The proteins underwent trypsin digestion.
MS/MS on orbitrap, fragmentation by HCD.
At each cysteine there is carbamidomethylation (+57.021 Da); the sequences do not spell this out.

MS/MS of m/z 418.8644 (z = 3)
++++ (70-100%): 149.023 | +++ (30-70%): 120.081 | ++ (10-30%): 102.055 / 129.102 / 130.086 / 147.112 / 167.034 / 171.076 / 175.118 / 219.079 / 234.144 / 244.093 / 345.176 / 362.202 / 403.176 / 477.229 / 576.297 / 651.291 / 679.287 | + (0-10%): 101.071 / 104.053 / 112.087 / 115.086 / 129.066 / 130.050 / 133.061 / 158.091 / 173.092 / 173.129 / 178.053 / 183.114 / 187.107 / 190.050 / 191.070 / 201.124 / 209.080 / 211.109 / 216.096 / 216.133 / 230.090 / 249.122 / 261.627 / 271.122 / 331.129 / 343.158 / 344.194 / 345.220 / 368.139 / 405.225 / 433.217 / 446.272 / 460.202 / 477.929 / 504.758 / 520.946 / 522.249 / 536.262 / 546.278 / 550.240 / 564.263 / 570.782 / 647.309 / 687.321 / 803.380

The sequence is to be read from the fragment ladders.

The precursor at m/z 418.8644, charge 3+, has a neutral mass of 1253.571 Da.

y ladder, starting at 19.018 for water plus a proton, read from the C-terminus:
y1 147.112: +128.094 = K
y2 234.144: +87.032 = S
y3 362.202: +128.058 = Q
y4 477.229: +115.027 = D
y5 576.297: +99.068 = V
Taking the last y ion from MH+ leaves 678.28 = a gap that this step does not resolve

With a proton (1.007) as the starting point, the b ladder from the N-terminus reads:
b(n) 403.176: +402.169 = a gap that this step does not resolve
b(n) 550.240: +147.064 = F
b(n) 679.287: +129.047 = E

That gives (402.169 Da)FEVDQSK; these steps do not settle the rest.

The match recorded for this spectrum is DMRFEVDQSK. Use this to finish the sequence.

DMR weighs 402.169, for the gap of 402.169.
Total: 1253.571 Da calculated, 1253.571 Da from the precursor.

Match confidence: almost certain
Fragment ions: {"101.071": "Q immonium", "102.055": "E immonium", "104.053": "M immonium", "112.087": "R-NH3 immonium", "120.081": "F immonium", "129.102": "y_1-H2O", "130.086": "y_1-NH3", "147.112": "y_1", "173.092": "y_3-NH3^2", "216.096": "internal QS", "216.133": "y_2-H2O", "219.079": "a_2", "234.144": "y_2", "244.093": "internal DQ", "343.158": "internal VDQ", "344.194": "y_3-H2O", "345.176": "y_3-NH3", "362.202": "y_3", "403.176": "b_3", "433.217": "internal RFE", "460.202": "y_4-NH3", "477.229": "y_4", "504.758": "y_8^2", "522.249": "a_4", "550.240": "b_4", "564.263": "internal MRFE", "576.297": "y_5", "651.291": "a_5", "679.287": "b_5"}